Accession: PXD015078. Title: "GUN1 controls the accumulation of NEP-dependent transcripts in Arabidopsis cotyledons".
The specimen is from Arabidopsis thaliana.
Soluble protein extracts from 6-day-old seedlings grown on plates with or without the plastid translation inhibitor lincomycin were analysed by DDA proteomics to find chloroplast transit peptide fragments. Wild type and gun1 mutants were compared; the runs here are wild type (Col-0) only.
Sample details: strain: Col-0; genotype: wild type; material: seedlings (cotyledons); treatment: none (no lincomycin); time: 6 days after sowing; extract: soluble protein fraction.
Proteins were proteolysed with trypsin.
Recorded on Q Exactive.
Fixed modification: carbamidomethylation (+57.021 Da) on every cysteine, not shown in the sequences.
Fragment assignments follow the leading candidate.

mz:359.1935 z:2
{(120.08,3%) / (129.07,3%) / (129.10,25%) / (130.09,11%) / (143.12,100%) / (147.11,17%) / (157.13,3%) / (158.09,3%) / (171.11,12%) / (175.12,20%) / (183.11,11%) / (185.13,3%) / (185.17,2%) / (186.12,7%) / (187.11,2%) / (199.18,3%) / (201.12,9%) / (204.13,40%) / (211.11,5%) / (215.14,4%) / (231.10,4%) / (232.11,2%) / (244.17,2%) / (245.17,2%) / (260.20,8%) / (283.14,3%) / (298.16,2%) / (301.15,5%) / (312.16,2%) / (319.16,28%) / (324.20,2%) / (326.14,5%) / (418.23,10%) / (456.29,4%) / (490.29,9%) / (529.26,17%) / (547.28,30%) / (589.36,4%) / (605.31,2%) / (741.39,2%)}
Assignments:
147.11 y1
204.13 y2
319.16 y3
418.23 y4
547.28 y5
171.11 b2
129.10 y1-H2O
130.09 y1-NH3
186.12 y2-H2O
187.11 y2-NH3
301.15 y3-H2O
529.26 y5-H2O
143.12 a2
Call: GIEVDGK
Estimated probability: 99%
Alternatives: none
Modified residues: none | Formula: C30H52N8O12 | Calculated monoisotopic mass: 716.3705 Da | Error: +2.8 ppm | Cleavages seen: 5 of 6 | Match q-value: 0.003 | Residues the ladder does not order: G1-I2